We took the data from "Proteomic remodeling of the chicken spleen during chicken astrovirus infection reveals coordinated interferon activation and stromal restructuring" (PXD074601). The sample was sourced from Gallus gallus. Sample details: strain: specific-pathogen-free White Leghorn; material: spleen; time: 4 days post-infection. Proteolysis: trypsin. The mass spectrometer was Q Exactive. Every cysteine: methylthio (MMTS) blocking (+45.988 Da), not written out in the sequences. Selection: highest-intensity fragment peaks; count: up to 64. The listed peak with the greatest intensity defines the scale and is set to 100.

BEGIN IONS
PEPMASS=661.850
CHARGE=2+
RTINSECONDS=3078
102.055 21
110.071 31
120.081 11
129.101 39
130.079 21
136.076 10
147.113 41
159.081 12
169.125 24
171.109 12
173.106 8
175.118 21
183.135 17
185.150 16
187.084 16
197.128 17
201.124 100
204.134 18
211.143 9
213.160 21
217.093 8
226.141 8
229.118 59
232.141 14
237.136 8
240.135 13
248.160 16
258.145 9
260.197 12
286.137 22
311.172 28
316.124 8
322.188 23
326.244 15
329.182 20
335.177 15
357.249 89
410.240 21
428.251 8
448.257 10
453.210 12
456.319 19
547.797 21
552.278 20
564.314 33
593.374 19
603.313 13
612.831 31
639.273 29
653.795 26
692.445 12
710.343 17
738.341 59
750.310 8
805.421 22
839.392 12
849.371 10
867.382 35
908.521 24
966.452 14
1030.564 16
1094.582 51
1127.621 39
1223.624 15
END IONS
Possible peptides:
1) VEGQ(deam)SEVHVPLK 99%
Explained intensity: 50%
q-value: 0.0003
Ion assignments: 147.113 is y1; 260.197 is y2; 357.249 is y3; 456.319 is y4; 593.374 is y5; 692.445 is y6; 908.521 is y8; 1094.582 is y10; 547.797 is y10^2; 1223.624 is y11; 229.118 is b2; 286.137 is b3; 867.382 is b8; 966.452 is b9; 129.101 is y1-H2O; 603.313 is y11-H2O^2; 849.371 is b8-H2O; 201.124 is a2; 258.145 is a3; 839.392 is a8; 197.128 is internal VP; 211.143 is internal PL; 237.136 is internal VH; 453.210 is internal SEVH; 102.055 is Imm-E; 110.071 is Imm-H